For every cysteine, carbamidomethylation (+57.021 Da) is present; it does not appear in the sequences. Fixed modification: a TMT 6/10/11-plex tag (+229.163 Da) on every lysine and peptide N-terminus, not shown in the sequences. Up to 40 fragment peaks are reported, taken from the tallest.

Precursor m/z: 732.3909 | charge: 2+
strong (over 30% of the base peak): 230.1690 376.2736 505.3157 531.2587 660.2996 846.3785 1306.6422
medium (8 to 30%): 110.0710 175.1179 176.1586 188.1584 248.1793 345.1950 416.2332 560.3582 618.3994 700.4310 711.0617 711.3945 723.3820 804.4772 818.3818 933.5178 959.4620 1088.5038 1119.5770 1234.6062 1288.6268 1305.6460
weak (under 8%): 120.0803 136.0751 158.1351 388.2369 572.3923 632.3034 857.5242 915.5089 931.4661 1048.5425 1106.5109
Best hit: DADEWIEK
How sure: very strong, 99%
Modifications: only the fixed ones; Molecular formula: C60[13C]8H104N12[15N]2O21; Intensity explained: 67%; Bonds covered: 7 of 7; Species: Nematostella vectensis; Order taken from the database: none
Assignments:
230.1690,cleaved tag
345.1950,b1
376.2736,y1
388.2369,a2
416.2332,b2
505.3157,y2
531.2587,b3
618.3994,y3
632.3034,a4
660.2996,b4
723.3820,precursor-H2O++
804.4772,y4
818.3818,a5
846.3785,b5
915.5089,y5-H2O
931.4661,a6
933.5178,y5
959.4620,b6
1048.5425,y6
1088.5038,b7
1119.5770,y7

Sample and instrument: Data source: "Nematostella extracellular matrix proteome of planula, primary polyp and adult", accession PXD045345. The sample analysed here came from Nematostella vectensis. Sample conditions: material: decellularized mesoglea (extracellular matrix). Enzymatic digestion was performed using trypsin. Mass spectrometer used: Q Exactive.